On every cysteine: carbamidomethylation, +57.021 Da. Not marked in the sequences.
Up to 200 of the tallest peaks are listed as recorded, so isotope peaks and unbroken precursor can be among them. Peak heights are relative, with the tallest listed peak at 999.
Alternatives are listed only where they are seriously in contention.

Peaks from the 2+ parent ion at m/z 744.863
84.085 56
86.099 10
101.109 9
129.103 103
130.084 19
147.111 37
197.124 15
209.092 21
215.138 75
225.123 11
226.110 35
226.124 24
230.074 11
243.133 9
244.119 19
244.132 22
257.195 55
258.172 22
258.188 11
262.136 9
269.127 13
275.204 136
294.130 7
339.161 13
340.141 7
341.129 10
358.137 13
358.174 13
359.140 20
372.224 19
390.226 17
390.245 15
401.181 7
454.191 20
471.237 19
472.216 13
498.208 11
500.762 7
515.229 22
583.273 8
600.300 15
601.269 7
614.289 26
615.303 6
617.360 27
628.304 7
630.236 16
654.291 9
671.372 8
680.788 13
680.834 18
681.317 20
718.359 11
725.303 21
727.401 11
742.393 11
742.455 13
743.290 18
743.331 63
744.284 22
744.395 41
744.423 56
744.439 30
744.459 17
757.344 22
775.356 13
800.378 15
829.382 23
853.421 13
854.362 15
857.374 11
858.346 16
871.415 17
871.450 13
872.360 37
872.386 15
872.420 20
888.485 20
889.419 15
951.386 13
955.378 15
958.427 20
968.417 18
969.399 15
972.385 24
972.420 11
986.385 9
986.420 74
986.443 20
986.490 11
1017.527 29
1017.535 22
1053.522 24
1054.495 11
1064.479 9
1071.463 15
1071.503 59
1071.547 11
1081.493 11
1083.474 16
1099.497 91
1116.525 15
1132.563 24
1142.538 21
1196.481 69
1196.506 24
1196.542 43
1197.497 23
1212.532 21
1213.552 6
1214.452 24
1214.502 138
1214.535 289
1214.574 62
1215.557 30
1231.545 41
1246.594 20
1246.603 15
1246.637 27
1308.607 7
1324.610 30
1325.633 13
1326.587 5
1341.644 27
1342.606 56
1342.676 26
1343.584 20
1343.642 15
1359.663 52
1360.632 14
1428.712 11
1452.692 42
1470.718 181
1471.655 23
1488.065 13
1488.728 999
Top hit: ELNDERDNIDKK, probability 99%
Mods: none
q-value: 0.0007
Observed mass: 1487.711 Da
Interpreted peaks:
129.10: y1-H2O
130.08: y1-NH3
147.11: y1
215.14: a2
225.12: b2-H2O
243.13: b2
257.20: y2-H2O
275.20: y2
339.16: b3-H2O
372.22: y3-H2O
390.23: y3
454.19: b4-H2O
500.76: y8-NH3^2
617.36: y5
757.34: b6
854.36: b7-H2O
871.45: y7-NH3
872.39: b7
888.49: y7
968.42: b8-H2O
969.40: b8-NH3
986.42: b8
1017.54: y8
1071.50: a9
1081.49: b9-H2O
1099.50: b9
1132.56: y9
1196.51: b10-H2O
1214.54: b10
1246.60: y10
1324.61: b11-H2O
1342.61: b11
1342.68: y11-NH3
1359.66: y11
1488.73: prec

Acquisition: Sample conditions: organism: Helicobacter pylori. Digestion was done with trypsin.